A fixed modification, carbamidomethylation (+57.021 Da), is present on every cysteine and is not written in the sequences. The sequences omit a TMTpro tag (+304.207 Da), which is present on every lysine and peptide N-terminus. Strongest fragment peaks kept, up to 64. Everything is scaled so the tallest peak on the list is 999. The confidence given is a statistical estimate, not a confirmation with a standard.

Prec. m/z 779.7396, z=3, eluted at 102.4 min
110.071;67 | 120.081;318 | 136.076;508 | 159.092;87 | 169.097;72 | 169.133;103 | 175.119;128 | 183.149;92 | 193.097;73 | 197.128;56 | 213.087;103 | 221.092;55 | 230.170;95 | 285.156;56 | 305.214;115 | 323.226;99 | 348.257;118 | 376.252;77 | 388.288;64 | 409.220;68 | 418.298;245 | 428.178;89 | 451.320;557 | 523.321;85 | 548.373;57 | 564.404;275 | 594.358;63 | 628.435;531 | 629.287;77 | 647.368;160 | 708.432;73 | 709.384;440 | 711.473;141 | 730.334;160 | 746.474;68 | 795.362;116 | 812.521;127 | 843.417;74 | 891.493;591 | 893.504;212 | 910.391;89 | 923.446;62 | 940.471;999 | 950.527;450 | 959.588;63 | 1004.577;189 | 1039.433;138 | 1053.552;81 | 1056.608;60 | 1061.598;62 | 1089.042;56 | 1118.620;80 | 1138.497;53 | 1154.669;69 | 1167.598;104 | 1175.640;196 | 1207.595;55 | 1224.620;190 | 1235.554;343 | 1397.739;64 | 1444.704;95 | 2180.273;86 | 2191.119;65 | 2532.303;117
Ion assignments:
- 120.081: Imm-F
- 136.076: Imm-Y
- 175.119: y(1)
- 193.097: int. GY-CO
- 221.092: int. GY
- 285.156: int. GNL
- 305.214: whole tag
- 348.257: a(1)
- 376.252: b(1)
- 523.321: b(2)
- 594.358: b(3)
- 629.287: y(4)
- 709.384: b(4)
- 730.334: y(5)
- 843.417: y(6)
- 893.504: b(6)
- 923.446: y(7)-NH3
- 940.471: y(7)
- 950.527: b(7)
- 1053.552: y(8)
- 1167.598: y(9)
- 1207.595: y(10)-NH3
- 1224.620: y(10)
- 1397.739: b(11)
- 1444.704: y(12)
Best candidate: AFADALGYGNLPLTFFCR
Match confidence: 0.99
Not ruled out: none found
Formula: C103[13C]7H162N24[15N]2O28S; Calculated mass: 2336.1948 Da; Error: +0.9 ppm; Matched intensity: 45%; Backbone bonds with an ion: 14 of 17; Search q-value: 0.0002; Organism: Rattus norvegicus; Measured neutral mass: 2336.197 Da
Further peaks fit a co-eluting peptide: VNEMIIGGGMAFTFLK, charge 3, m/z 779.44; its peaks: y(1) 451.320, y(2) 564.404, b(3) 647.368, y(3) 711.473, y(4) 812.521, b(5) 891.493, y(5) 959.588, b(6) 1004.577, b(7) 1061.598, b(8) 1118.620, b(9) 1175.640

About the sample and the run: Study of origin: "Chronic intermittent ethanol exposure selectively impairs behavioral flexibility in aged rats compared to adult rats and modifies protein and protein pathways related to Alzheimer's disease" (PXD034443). Sample origin: Rattus norvegicus. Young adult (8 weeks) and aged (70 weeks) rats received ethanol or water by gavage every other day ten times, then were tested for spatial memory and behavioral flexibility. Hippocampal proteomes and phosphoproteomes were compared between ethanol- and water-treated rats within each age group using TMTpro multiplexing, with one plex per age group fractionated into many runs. The digestion used trypsin. The measurements were made on Q Exactive HF.